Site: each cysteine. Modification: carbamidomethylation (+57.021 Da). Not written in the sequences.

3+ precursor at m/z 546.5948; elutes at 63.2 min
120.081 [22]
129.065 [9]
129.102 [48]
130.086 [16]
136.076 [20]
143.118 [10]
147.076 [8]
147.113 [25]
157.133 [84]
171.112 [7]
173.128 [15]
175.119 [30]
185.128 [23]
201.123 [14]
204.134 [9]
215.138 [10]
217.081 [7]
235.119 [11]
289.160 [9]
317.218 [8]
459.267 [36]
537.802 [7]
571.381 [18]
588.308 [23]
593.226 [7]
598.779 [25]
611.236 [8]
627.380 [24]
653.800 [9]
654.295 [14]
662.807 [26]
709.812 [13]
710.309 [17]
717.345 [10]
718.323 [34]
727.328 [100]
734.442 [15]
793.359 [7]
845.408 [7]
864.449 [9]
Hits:
  AIEQSIEQEEGLNR plus a sodium ion in place of a proton (+21.982 Da), site not determined (high)
Taxon: Mus musculus; Neutral mass: 1636.763 Da
Explained peaks:
143.12,int(GL-CO)
157.13,a(2)
171.11,int(GL)
173.13,int(SI-CO)
175.12,y(1)
185.13,b(2)
201.12,int(SI)
289.16,y(2)
459.27,y(4)
588.31,y(5)
598.78,y(10)++
653.80,y(11)-H2O++
654.30,y(11)-NH3++
662.81,y(11)++
717.35,y(6)
718.32,y(12)-H2O++
727.33,y(12)++
845.41,y(7)

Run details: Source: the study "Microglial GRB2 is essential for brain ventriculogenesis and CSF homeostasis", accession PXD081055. The analysed material came from Mus musculus. Protein digestion was performed with trypsin. Instrument: Q Exactive Plus; fragmentation: HCD.